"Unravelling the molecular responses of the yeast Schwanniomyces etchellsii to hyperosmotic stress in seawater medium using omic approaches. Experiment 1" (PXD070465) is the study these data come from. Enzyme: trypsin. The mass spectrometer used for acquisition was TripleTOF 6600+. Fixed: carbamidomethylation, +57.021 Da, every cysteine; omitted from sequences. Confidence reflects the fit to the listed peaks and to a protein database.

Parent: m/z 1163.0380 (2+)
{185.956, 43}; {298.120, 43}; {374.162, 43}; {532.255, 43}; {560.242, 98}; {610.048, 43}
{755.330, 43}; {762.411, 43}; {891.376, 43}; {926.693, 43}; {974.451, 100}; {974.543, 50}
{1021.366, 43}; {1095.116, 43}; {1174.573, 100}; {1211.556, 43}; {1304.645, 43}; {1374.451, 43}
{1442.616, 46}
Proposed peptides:
1. (-17.03)-QWVYFDSLESLPDPTEYPR (possible, 60%)
Identified fragments:
m/z 974.451: y8
m/z 1174.573: y10 +SL
m/z 298.120: b2 +(-17.03)-QW
m/z 560.242: b4 +VY
m/z 891.376: b7-H2O
m/z 532.255: a4